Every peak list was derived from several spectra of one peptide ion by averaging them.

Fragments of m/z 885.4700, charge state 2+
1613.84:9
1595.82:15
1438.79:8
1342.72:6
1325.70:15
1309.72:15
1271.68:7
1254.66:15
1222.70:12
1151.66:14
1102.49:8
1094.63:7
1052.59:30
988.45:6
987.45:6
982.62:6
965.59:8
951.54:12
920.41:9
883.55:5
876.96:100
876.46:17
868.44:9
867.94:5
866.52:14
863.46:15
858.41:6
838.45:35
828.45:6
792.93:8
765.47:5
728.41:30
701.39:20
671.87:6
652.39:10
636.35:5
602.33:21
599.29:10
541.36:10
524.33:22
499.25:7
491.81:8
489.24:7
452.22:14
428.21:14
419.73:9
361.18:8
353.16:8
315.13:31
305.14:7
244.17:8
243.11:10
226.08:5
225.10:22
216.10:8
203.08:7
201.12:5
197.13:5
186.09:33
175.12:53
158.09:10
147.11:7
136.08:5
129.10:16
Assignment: NAELAC(cam)EVTLQPLRR, very strong, 99%
Mods: carbamidomethylation on C6
Elemental formula: C74H128N24O24S
Calculated mass: 1768.9254 Da
Cleavages seen: 10 of 14
Source protein: Uroporphyrinogen decarboxylase (hemE, P29680)
Residues: 52-66
Matched peaks:
y(1) 175.12
y(4) 541.36
y(7) 883.55
y(8) 982.62
y(8)++ 491.81
y(10) 1271.68
y(10)++ 636.35
y(11) 1342.72
y(11)++ 671.87
y(12)++ 728.41
y(13)++ 792.93
y(14)++ 828.45
b(2) 186.09
b(3) 315.13
b(4) 428.21
b(5) 499.25
b(9) 988.45
b(14) 1595.82
y(4)-NH3 524.33
y(5)-NH3 652.39
y(6)-NH3 765.47
y(7)-NH3 866.52
y(8)-NH3 965.59
y(9)-NH3 1094.63
y(10)-NH3 1254.66
y(11)-NH3 1325.70
y(12)-NH3 1438.79
a(2) 158.09
prec-H2O++ 876.46
prec-NH3++ 876.96
internal VT 201.12

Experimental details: In terms of species, the sample is from Escherichia coli. Fragmentation by HCD.